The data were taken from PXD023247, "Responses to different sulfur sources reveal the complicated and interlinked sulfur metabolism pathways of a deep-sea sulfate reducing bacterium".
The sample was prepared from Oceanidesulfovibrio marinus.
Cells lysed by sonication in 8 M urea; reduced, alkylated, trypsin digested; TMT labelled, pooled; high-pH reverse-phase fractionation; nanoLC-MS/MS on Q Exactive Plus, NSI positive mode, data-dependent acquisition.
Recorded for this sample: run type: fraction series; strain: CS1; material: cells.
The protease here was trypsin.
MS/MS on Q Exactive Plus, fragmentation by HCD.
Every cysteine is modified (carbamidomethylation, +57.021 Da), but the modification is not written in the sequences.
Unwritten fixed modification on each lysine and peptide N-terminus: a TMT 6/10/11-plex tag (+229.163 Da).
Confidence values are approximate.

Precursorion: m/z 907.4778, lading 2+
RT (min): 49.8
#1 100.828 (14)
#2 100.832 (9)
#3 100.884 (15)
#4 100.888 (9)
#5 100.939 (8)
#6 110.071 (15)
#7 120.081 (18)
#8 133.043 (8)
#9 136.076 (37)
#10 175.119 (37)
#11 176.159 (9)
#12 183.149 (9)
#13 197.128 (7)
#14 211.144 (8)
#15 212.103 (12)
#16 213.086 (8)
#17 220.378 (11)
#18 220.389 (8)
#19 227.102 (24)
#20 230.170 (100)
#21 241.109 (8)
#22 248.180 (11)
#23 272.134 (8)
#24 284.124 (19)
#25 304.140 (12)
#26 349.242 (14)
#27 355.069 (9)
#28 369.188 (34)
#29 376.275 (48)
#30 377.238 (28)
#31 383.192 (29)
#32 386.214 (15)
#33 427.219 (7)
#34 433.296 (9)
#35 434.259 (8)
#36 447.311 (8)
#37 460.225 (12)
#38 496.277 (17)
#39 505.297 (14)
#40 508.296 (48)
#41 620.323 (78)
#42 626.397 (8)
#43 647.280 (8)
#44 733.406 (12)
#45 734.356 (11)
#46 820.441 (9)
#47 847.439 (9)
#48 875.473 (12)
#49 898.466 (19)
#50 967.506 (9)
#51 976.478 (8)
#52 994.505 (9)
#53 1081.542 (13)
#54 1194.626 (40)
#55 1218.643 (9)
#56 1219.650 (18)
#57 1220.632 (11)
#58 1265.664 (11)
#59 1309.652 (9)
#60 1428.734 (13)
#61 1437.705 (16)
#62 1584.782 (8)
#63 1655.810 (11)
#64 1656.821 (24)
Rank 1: FGADISFLGAGYPNR (confidence 0.99)
Modified residues: only the fixed ones | Calculated monoisotopic mass: 1812.9362 Da | Intensity explained: 53% | Bond coverage: 11 of 14 | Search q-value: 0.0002 | Organism: Oceanidesulfovibrio marinus
Peak identities: [(120.081, "immonium F"), (136.076, "immonium Y"), (175.119, "y1+"), (212.103, "PN internal"), (230.170, "whole tag"), (272.134, "y2-NH3+"), (349.242, "a1+"), (369.188, "y3-NH3+"), (377.238, "b1+"), (386.214, "y3+"), (434.259, "b2+"), (505.297, "b3+"), (620.323, "b4+"), (733.406, "b5+"), (734.356, "y7+"), (820.441, "b6+"), (847.439, "y8+"), (898.466, "precursor-H2O++"), (967.506, "b7+"), (994.505, "y9+"), (1081.542, "y10+"), (1194.626, "y11+"), (1265.664, "b11+"), (1309.652, "y12+"), (1428.734, "b12+"), (1437.705, "y14+")]